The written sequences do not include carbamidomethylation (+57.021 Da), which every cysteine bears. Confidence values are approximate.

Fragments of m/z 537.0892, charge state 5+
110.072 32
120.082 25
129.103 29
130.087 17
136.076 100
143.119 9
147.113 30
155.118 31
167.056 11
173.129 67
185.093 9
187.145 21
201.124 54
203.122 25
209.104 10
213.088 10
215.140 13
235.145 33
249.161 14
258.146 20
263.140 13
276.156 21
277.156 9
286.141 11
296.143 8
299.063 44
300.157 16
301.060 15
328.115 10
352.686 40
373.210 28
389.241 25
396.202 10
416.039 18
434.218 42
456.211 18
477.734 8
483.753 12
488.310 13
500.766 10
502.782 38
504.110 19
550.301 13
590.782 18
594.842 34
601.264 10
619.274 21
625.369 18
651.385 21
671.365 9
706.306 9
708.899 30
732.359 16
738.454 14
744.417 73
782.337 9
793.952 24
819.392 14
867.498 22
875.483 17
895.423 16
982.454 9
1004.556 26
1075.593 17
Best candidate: ISPDDKYIYVADILAHEIHVLEK (confident)
Mods: none; Theoretical neutral mass: 2680.4112 Da; Mass error: -0.6 ppm; Matched intensity: 66%; Cleavages seen: 17 of 22
Fragment annotation: 136.076 (Y immonium); 744.417 (y13++); 173.129 (a2); 201.124 (b2); 502.782 (y8++); 594.842 (y10++); 235.145 (int YV-CO); 110.072 (H immonium); 147.113 (y1); 708.899 (y12++); 129.103 (y1-H2O); 1004.556 (y8); 389.241 (y3); 793.952 (y14++); 867.498 (y7); 276.156 (y2); 619.274 (int PDDKY); 651.385 (y11++); 258.146 (y2-H2O); 456.211 (int PDDK); 625.369 (y5); 1075.593 (y9); 875.483 (y15++); 130.087 (y1-NH3); 732.359 (int PDDKYI); 300.157 (int ADI); 249.161 (int YI-CO); 738.454 (y6); 819.392 (b7); 488.310 (y4); 263.140 (int YV); 286.141 (int VAD); 328.115 (int PDD); 209.104 (int AH); 213.088 (int PD); 277.156 (int YI); 185.093 (int SP)

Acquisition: The sample was sourced from Homo sapiens. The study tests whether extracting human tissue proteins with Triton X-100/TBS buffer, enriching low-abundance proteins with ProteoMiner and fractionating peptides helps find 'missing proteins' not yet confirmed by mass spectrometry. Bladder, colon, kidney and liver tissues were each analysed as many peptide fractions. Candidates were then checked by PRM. Experimental condition: material: bladder tissue; method: LC-MS/MS, Q Exactive HF. Peptides were fragmented with HCD.